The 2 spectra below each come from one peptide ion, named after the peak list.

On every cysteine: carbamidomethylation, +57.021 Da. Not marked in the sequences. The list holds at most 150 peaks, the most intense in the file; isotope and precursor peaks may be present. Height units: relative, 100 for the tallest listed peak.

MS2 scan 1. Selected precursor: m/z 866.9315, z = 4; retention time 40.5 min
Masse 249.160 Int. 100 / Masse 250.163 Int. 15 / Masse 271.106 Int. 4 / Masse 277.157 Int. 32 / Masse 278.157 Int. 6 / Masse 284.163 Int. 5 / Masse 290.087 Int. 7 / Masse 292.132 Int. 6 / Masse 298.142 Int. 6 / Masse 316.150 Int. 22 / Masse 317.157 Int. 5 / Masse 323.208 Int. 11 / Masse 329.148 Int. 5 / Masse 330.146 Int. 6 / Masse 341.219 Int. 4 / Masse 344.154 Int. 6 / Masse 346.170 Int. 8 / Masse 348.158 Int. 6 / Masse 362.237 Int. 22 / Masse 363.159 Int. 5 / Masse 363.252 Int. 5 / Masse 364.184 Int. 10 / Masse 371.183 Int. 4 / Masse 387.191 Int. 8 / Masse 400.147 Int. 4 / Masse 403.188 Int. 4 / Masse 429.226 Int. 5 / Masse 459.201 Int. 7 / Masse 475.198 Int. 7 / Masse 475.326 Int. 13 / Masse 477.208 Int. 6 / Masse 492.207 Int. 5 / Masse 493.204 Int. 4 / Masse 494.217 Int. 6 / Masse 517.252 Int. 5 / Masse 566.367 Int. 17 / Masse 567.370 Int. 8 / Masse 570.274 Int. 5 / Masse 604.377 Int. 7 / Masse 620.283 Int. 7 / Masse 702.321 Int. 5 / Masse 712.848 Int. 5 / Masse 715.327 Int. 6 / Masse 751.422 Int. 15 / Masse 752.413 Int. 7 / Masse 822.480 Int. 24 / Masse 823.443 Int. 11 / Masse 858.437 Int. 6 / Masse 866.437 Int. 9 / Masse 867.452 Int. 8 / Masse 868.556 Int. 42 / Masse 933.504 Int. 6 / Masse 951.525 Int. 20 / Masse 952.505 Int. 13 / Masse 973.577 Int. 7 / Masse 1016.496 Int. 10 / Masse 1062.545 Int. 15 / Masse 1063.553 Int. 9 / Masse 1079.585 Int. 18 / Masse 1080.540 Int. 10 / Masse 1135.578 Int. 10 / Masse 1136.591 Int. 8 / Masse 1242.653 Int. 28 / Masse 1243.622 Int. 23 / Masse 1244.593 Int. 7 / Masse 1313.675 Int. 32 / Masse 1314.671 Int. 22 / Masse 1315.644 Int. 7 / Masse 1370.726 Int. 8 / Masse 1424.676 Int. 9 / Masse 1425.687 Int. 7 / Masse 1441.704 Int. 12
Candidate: YLSEVASGENKQTTVSNSQQAYQEAFEISKK, good, 90%
Error: +6.5 ppm
Bond coverage: 12 of 30
Measured neutral mass: 3463.697 Da
Order not shown by the fragments: Y1-L2, E4-Q19, S29-K31
Ions assigned: 249.160: a2, 250.163: a2+i, 277.157: b2, 292.132: YQ internal, 298.142: SEV-H2O internal, 316.150: SEV internal, 329.148: QEA internal, 330.146: EAF-H2O internal, 346.170: b3-H2O, 348.158: EAF internal, 362.237: y3, 364.184: b3, 387.191: SEVA internal, 475.326: y4, 604.377: y5, 712.848: y12-NH3(2+), 751.422: y6, 822.480: y7, 933.504: y8-H2O, 951.525: y8, 1062.545: y9-NH3, 1063.553: y9-NH3+i, 1079.585: y9, 1135.578: y20-NH3(2+), 1242.653: y10, 1313.675: y11, 1314.671: y11+i, 1441.704: y12

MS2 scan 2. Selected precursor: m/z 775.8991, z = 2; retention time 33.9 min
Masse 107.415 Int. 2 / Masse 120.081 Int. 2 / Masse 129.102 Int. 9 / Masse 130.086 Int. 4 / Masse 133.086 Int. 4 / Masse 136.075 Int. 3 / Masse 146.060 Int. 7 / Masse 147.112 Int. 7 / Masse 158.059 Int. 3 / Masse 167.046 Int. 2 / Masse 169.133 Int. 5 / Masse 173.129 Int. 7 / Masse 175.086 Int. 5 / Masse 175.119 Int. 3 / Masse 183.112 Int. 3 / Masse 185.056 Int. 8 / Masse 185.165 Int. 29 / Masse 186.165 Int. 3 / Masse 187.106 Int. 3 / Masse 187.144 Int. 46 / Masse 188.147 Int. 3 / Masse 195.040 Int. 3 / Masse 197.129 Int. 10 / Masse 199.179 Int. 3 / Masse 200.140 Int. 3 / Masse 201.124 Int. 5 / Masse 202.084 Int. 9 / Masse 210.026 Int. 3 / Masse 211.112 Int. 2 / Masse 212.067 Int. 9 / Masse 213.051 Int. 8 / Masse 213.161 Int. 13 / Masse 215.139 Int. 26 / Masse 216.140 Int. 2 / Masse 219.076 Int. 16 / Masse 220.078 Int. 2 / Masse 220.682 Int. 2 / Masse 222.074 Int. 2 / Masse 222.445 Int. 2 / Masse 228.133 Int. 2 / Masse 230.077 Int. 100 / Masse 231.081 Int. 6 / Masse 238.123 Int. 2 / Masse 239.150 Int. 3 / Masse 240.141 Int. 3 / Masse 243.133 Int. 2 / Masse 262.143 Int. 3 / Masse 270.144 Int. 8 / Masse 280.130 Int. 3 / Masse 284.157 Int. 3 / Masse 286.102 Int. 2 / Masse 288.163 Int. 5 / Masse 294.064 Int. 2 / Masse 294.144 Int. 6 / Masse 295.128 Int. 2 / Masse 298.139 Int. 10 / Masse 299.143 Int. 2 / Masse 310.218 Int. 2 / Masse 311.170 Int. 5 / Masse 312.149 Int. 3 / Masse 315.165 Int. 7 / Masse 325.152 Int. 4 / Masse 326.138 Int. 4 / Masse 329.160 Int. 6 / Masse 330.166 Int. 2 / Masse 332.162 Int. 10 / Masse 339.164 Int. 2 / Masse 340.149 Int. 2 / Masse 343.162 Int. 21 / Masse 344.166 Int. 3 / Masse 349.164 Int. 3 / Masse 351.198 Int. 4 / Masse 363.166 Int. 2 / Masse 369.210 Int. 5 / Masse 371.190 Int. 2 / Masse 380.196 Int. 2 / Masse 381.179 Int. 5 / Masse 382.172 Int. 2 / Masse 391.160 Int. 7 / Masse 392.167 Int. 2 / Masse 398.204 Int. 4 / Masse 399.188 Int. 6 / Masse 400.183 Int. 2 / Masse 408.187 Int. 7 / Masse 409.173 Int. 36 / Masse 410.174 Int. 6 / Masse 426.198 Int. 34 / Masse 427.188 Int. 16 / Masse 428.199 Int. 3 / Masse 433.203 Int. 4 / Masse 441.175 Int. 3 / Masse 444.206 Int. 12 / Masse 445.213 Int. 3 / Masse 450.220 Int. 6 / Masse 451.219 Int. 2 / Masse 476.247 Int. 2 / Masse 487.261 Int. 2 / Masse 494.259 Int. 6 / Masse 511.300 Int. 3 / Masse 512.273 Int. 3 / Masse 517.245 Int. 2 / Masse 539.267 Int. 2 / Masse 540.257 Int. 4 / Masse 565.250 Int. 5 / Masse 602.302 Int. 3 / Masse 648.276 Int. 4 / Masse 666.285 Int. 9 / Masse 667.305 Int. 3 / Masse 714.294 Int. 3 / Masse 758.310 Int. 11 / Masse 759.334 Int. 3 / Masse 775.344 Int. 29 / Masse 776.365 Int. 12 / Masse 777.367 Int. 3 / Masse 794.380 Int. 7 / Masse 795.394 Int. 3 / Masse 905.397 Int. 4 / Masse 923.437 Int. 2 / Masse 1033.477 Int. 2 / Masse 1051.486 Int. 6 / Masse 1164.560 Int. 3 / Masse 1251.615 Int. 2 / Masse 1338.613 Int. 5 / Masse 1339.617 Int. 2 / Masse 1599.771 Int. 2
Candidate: VISSIEQKTDTSDK, good, 90%
Error: +0.1 ppm
Bond coverage: 11 of 13
Measured neutral mass: 1549.784 Da
Order not shown by the fragments: V1-I2, E6-Q7
Ions assigned: 129.102: y1-H2O, 130.086: y1-NH3, 147.112: y1, 185.165: a2, 213.161: b2, 262.143: y2, 349.164: y3, 369.210: b4-H2O, 450.220: y4, 451.219: y4+i, 517.245: y9-H2O(2+), 565.250: y5, 648.276: y6-H2O, 666.285: y6, 794.380: y7, 1033.477: y9-H2O, 1051.486: y9, 1164.560: y10, 1251.615: y11, 1338.613: y12, 1339.617: y12+i

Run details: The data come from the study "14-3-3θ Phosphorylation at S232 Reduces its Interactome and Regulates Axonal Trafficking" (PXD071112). The sample material stems from Mus musculus. The sample: material: cerebral cortex; genotype: Cre control; sex: female; time: 3 months of age; extract: anti-14-3-3θ immunoprecipitation. The protein sample was treated with trypsin for digestion. The peptide ions were fragmented by HCD; the mass spectrometer was LTQ Orbitrap Velos.